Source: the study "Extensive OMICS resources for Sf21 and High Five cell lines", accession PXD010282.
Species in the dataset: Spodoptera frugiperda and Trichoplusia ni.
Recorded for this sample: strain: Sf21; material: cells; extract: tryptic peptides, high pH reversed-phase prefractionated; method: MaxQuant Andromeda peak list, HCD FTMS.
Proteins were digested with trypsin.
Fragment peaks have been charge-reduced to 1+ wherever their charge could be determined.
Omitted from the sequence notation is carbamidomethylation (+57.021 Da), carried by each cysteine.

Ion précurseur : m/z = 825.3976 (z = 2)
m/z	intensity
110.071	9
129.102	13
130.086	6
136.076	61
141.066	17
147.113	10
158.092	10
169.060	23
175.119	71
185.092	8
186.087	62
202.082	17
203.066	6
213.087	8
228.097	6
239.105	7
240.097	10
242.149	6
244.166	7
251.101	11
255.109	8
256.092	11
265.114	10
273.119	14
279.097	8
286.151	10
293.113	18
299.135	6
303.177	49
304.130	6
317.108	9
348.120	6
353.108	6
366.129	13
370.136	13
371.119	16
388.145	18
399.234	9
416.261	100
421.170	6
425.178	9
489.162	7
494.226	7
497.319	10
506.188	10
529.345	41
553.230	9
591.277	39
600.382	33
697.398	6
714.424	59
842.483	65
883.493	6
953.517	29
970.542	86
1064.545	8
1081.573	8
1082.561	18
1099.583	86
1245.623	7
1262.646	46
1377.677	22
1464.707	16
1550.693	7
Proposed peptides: {"ANSDYEQQNAILQR": "secure, 99%"}
Monoisotopic mass: 1648.7805 Da
Precursor error: +0.1 ppm
Intensity explained: 82%
Cleavages seen: 12 of 13
Observed mass: 1648.781 Da
Matched peaks: [(416.261, "y3"), (970.542, "y8"), (1099.583, "y9"), (175.119, "y1"), (842.483, "y7"), (186.087, "b2"), (136.076, "Y immonium"), (714.424, "y6"), (303.177, "y2"), (1262.646, "y10"), (529.345, "y4"), (600.382, "y5"), (953.517, "y8-NH3"), (169.060, "b2-NH3"), (1377.677, "y11"), (388.145, "b4"), (293.113, "int(YE)"), (1082.561, "y9-NH3"), (202.082, "int(NS)"), (1464.707, "y12"), (371.119, "b4-NH3"), (273.119, "b3"), (366.129, "int(SDY)"), (370.136, "b4-H2O"), (251.101, "int(DY-CO)"), (256.092, "b3-NH3"), (286.151, "y2-NH3"), (158.092, "a2"), (317.108, "int(NSD)"), (399.234, "y3-NH3"), (255.109, "b3-H2O"), (1081.573, "y9-H2O"), (279.097, "int(DY)"), (1245.623, "y10-NH3"), (697.398, "y6-NH3"), (242.149, "int(LQ)"), (203.066, "int(SD)"), (348.120, "int(SDY-H2O)"), (421.170, "int(YEQ)")]